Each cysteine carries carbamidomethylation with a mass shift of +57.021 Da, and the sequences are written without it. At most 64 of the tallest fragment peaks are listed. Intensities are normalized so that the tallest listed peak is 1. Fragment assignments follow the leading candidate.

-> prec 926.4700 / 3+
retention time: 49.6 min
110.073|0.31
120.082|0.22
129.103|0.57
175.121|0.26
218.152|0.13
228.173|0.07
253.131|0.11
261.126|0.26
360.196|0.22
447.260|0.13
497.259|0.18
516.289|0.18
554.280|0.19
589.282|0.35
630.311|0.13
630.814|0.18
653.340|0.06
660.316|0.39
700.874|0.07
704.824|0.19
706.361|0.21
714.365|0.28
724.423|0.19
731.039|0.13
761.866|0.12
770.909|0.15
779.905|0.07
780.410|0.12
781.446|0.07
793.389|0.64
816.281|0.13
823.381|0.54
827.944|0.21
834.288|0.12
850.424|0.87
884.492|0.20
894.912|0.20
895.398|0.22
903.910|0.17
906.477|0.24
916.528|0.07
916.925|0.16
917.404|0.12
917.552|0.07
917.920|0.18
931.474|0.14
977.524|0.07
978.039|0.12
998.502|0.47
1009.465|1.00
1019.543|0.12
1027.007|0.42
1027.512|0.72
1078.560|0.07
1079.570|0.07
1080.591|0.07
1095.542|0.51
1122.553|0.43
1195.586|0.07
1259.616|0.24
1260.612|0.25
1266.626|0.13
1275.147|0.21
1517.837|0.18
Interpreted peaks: y1 +R at 175.121; y5 at 589.282; y6 +A at 660.316; y7 +Y at 823.381; y8 +W at 1009.465; y9 +L at 1122.553; y10 +H at 1259.616; y10++ at 630.311; y13++ +LSV at 779.905; y17++ at 998.502; y18++ +G at 1027.007; y19++ +H at 1095.542; y22++ +PYV at 1275.147; y22+++ at 850.424; b2 +VK at 228.173; b6 at 724.423; b7 +G at 781.446; b14 at 1517.837; b15++ +H at 827.944; b16++ +L at 884.492; b17++ +W at 977.524; y12-H2O++ at 714.365; y13-H2O++ at 770.909; y22-NH3++ at 1266.626; b13-H2O++ at 700.874; int(PY) at 261.126; int(PYV) at 360.196; int(PYVH) at 497.259; int(PYVHG) at 554.280; Imm-H at 110.073; y10++ iso1 at 630.814; y13++ iso1 at 780.410; y18++ iso1 at 1027.512; y10 iso1 at 1260.612
Assignment: VKPYVHGPPQDLSVHLWYAGPMER picked at isotope +1 (confidence 90%)
Modified residues: none | Matched intensity: 66% | Source protein: Proto-oncogene vav (VAV1, P15498) | Position in protein: 655-678 | Protein's organism: Homo sapiens

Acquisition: The sample comes from Homo sapiens. The proteins underwent trypsin digestion. The experiment used HCD for fragmentation.